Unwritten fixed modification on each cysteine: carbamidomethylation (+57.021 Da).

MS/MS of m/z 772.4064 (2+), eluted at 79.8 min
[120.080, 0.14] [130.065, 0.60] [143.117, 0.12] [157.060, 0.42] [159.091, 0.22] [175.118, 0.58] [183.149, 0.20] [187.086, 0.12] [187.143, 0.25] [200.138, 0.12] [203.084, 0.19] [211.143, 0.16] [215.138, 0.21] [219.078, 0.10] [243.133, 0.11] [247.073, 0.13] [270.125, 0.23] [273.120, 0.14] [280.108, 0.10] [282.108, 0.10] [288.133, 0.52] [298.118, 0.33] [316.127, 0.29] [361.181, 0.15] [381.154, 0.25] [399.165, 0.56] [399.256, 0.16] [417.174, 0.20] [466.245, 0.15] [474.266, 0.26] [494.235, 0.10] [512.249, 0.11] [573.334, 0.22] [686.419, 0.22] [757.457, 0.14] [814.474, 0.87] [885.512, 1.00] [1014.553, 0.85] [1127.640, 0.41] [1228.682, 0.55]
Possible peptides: {"EWTLEAGALVLADR": "99%"}
PTMs: none
Precursor error: -3.9 ppm
Intensity explained: 71%
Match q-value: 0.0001
Species: Mus musculus
Order not shown by the fragments: E1-W2, A12-D13
Peaks accounted for: 885.512 -> y9, 814.474 -> y8, 1014.553 -> y10, 175.118 -> y1, 399.165 -> b3-H2O, 1228.682 -> y12, 288.133 -> a2, 1127.640 -> y11, 298.118 -> b2-H2O, 316.127 -> b2, 474.266 -> y4, 187.143 -> internal TL-CO, 159.091 -> Imm-W, 686.419 -> y6, 573.334 -> y5, 215.138 -> internal TL, 417.174 -> b3, 361.181 -> y3, 757.457 -> y7, 273.120 -> y2-NH3, 512.249 -> b4-H2O, 243.133 -> internal LE

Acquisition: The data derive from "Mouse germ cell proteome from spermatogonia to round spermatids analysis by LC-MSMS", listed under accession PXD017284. Sample species: Mus musculus. Digestion enzyme: trypsin. The measurements used Q Exactive HF as the mass spectrometer and HCD for fragmentation.